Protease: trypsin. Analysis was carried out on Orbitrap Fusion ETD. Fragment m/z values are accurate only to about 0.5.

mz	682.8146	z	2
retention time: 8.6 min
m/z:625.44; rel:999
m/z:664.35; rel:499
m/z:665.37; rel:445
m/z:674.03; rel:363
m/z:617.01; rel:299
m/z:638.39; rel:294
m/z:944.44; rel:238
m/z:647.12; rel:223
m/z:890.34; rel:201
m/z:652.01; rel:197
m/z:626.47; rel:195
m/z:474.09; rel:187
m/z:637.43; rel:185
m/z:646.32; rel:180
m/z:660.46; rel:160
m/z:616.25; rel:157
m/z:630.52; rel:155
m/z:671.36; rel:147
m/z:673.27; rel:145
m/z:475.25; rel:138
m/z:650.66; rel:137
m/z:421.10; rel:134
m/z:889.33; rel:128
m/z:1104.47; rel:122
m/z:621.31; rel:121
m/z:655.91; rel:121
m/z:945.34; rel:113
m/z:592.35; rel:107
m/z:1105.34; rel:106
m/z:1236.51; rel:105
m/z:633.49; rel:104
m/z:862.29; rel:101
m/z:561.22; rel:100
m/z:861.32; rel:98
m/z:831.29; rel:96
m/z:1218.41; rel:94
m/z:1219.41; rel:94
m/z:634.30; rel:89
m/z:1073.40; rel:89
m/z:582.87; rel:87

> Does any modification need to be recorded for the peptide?
Yes, the peptide has carbamidomethylation on C9.

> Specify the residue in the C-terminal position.
It is lysine (K).

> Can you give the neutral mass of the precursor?
Computed: 1363.615 Da. Method: (m/z − 1.00728) × 2.

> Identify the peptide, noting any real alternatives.
DQSREQSLC(cam)GGK
Est. probability: 0.99

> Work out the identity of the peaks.
y4: 421.10
y6: 621.31
y10^2+: 561.22
y11^2+: 625.44
b5: 616.25
b7: 831.29
b8: 944.44
b9: 1104.47
b11: 1218.41
precursor-H2O^2+: 674.03
b8 isotope: 945.34
b9 isotope: 1105.34

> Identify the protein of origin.
Integrin beta-2 (Itgb2, P11835), residues 452 to 463.

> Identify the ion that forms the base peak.
The peak at m/z 625.44 is y11^2+: the last 11 residues (QSREQSLCGGK), charge 2+.

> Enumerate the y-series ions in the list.
y4, y6, y10 and y11.